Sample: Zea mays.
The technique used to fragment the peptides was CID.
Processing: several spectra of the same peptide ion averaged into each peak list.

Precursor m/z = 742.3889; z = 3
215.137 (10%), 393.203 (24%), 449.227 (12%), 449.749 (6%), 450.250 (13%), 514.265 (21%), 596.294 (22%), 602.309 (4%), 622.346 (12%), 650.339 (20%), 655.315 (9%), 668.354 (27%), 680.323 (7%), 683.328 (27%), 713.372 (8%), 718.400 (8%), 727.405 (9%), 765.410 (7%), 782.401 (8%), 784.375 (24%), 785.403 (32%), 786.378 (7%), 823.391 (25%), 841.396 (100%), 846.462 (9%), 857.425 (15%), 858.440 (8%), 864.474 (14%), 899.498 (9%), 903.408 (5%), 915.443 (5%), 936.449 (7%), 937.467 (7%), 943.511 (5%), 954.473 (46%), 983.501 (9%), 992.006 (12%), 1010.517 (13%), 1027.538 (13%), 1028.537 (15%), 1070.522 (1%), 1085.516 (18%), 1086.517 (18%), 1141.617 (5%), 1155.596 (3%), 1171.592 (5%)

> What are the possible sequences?
ELPITNPVYLMLGTSFGSSAK
Certainty: 99%

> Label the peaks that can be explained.
a(2) 215.137
y(5) 449.227
y(6) 596.294
int PITNPV 622.346
b(6)-H2O 650.339
b(6) 668.354
y(7) 683.328
b(7) 765.410
y(8) 784.375
y(9)-H2O 823.391
y(9) 841.396
b(8)-H2O 846.462
b(8) 864.474
y(10) 954.473
y(19)-NH3^2+ 983.501
y(19)^2+ 992.006
b(9)-NH3 1010.517
b(9) 1027.538
b(9) isotope 1028.537
y(11) 1085.516
y(11) isotope 1086.517

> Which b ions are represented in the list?
b6, b7, b8 and b9.

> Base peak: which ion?
m/z 841.396 represents y(9), namely the last 9 residues (GTSFGSSAK), charge 1+.